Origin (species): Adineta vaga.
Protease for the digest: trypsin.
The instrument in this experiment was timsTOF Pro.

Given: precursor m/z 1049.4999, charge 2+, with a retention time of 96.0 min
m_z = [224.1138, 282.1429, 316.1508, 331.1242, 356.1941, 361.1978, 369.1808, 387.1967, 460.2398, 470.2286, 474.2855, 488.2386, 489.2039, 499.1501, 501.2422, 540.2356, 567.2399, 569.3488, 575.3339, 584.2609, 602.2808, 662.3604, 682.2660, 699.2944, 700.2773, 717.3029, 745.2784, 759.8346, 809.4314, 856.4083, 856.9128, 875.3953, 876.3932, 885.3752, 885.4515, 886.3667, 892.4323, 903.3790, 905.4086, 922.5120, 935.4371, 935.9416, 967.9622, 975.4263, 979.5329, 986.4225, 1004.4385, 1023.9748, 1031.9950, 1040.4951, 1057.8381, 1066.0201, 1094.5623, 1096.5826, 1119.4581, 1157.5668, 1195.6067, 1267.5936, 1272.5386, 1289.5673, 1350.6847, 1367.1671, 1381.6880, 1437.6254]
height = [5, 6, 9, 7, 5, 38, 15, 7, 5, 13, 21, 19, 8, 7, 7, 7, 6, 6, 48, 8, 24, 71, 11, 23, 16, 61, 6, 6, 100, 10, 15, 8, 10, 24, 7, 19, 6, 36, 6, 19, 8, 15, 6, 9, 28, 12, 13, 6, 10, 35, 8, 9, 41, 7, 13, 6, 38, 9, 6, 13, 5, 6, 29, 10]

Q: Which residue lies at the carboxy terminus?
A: It is arginine (R).

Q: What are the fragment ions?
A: {"y(2) +WR": 361.1978, "y(3) +L": 474.2855, "y(4) +T": 575.3339, "y(5) +S": 662.3604, "y(6) +F": 809.4314, "y(7) +I": 922.5120, "y(8) +G": 979.5329, "y(9) +D": 1094.5623, "y(10) +T": 1195.6067, "y(11) +W": 1381.6880, "y(14)^2+ +TND": 856.4083, "y(16)^2+ +SA": 935.4371, "b(3) +LDS": 316.1508, "b(5) +AT": 488.2386, "b(6) +N": 602.2808, "b(7) +D": 717.3029, "b(8) +W": 903.3790, "b(9) +T": 1004.4385, "b(10) +D": 1119.4581, "b(12) +GI": 1289.5673, "b(4)-H2O": 369.1808, "b(5)-H2O": 470.2286, "b(6)-H2O": 584.2609, "b(7)-H2O": 699.2944, "b(7)-NH3": 700.2773, "b(8)-H2O": 885.3752, "b(8)-NH3": 886.3667, "b(9)-H2O": 986.4225, "b(12)-NH3": 1272.5386, "a(5)": 460.2398, "prec-H2O^2+": 1040.4951, "internal TND": 331.1242, "y(14)^2+ 13C": 856.9128, "y(16)^2+ 13C": 935.9416}

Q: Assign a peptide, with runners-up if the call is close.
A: LDSATNDWTDGIFSTLWR
Certainty: high, 99%